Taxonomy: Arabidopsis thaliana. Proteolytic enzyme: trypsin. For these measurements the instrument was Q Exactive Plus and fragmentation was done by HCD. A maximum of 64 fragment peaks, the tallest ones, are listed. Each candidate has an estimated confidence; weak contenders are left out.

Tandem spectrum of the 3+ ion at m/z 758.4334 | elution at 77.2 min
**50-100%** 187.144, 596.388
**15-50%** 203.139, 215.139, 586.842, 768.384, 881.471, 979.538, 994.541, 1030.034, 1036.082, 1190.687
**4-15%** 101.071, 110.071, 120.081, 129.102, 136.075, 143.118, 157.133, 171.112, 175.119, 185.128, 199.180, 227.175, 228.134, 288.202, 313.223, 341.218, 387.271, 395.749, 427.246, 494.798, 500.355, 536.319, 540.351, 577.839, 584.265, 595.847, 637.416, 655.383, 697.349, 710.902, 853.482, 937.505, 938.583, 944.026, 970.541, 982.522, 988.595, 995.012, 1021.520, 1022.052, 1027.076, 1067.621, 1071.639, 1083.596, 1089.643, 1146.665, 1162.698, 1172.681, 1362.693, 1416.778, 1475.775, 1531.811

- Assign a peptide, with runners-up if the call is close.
  LGGLVRPPPTTTPEDK(gg)LALIA (confident)

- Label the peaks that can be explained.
  596.388 (b6), 1190.687 (b12), 203.139 (y2), 1036.082 (b19 2+), 768.384 (internal PEDK(gg)LA), 979.538 (b18 2+), 586.842 (b12-H2O 2+), 988.595 (b10), 697.349 (internal PEDK(gg)L), 313.223 (a4), 199.180 (internal LI-CO), 1089.643 (b11), 228.134 (b3), 536.319 (b11-H2O 2+), 171.112 (b2), 143.118 (a2), 185.128 (y2-H2O), 1027.076 (b19-H2O 2+), 1083.596 (y9), 227.175 (internal LI), 540.351 (internal K(gg)LAL), 395.749 (b8 2+), 1172.681 (b12-H2O), 341.218 (b4), 1162.698 (a12), 494.798 (b10 2+), 1071.639 (b11-H2O), 1531.811 (b15), 584.265 (internal PEDK(gg)), 595.847 (b12 2+), 970.541 (b18-H2O 2+), 1416.778 (b14), 944.026 (b17 2+)

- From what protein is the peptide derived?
  (thale cress) hypothetical protein (AT9943_LOCUS3214, A0A7G2E0W2), residues 496 to 516 (shared; other genes: 1).